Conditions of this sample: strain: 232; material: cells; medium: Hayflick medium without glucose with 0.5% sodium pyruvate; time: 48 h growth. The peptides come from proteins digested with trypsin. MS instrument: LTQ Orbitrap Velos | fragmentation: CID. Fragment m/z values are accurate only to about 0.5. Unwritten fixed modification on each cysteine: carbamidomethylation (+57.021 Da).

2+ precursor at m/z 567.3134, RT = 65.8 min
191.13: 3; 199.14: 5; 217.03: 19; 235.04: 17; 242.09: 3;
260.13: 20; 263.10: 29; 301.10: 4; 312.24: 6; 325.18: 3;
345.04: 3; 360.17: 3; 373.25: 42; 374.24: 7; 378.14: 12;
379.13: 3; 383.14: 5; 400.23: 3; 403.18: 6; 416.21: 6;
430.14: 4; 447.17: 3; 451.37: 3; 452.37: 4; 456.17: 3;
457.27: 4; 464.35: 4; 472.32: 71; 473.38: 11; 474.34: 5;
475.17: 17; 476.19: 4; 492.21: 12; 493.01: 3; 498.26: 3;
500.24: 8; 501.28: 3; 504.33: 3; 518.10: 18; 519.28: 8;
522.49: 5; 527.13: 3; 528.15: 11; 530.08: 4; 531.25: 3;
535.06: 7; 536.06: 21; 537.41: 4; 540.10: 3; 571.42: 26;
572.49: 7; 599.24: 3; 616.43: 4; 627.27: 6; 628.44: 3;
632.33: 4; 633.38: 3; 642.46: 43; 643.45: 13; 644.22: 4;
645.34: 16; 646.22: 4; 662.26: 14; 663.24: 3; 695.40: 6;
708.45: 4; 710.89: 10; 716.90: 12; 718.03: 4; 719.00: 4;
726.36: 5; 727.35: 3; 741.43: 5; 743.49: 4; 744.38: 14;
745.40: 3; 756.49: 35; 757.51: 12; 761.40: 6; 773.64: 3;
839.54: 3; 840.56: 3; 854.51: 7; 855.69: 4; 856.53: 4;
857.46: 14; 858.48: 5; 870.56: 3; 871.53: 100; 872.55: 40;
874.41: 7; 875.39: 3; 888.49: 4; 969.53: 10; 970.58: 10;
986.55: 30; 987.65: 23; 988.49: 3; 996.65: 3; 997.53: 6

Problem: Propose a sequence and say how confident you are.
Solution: FDDNAVVIIK, probability 99%

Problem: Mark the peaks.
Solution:
a2	235.04
y2	260.13
b2	263.10
b3-H2O	360.17
y3	373.25
y3 M+1	374.24
b3	378.14
b3 M+1	379.13
y4	472.32
y4 M+1	473.38
b4-NH3	475.17
b4-NH3 M+1	476.19
b4	492.21
b4 M+1	493.01
y5	571.42
y5 M+1	572.49
y6	642.46
y6 M+1	643.45
b6-NH3	645.34
b6-NH3 M+1	646.22
b6	662.26
b6 M+1	663.24
b7-NH3	744.38
b7-NH3 M+1	745.40
y7	756.49
y7 M+1	757.51
b7	761.40
y8-NH3	854.51
y8-NH3 M+1	855.69
b8-NH3	857.46
b8-NH3 M+1	858.48
y8	871.53
y8 M+1	872.55
b8	874.41
b8 M+1	875.39
b9-H2O or y9-NH3	969.53
y9	986.55
y9 M+1	987.65

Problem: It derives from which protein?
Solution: Large ribosomal subunit protein uL14 (rplN, Q601K4, Mesomycoplasma hyopneumoniae), residues 79 to 88.